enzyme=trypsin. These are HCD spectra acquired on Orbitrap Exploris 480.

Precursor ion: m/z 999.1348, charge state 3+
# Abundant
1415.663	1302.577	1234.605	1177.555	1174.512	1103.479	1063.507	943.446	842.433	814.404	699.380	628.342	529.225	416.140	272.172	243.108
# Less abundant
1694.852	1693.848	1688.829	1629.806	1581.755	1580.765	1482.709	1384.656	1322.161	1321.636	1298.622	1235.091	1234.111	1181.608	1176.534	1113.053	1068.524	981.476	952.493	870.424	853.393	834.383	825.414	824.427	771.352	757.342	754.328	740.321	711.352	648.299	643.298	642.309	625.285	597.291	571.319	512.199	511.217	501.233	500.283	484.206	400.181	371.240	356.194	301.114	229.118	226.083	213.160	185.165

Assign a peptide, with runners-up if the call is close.
IDGNEIEVPDHFTLLQAC(cam)EDAGAEVPR - fairly confident, 90%

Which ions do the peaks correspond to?
229.118 [b2] | 272.172 [y2] | 301.114 [internal-GNE] | 371.240 [y3] | 400.181 [b4] | 416.140 [internal-DGNE] | 500.283 [y4] | 501.233 [a5] | 511.217 [b5-H2O] | 512.199 [b5-NH3] | 529.225 [b5] | 571.319 [y5] | 625.285 [b6-NH3] | 628.342 [y6] | 642.309 [b6] | 699.380 [y7] | 754.328 [b7-NH3] | 771.352 [b7] | 814.404 [y8] | 853.393 [b8-NH3] | 870.424 [b8] | 943.446 [y9] | 1063.507 [y19++] | 1103.479 [y10] | 1174.512 [y11] | 1177.555 [y21++] | 1234.111 [y22++] | 1234.605 [y22++ M+1] | 1298.622 [y23++] | 1302.577 [y12] | 1415.663 [y13] | 1580.765 [b14] | 1629.806 [y15] | 1693.848 [b15] | 1694.852 [b15 M+1]

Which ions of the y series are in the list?
y2, y3, y4, y5, y6, y7, y8, y9, y10, y11, y12, y13, y15, y19, y21, y22 and y23.

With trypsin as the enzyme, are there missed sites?
There are none.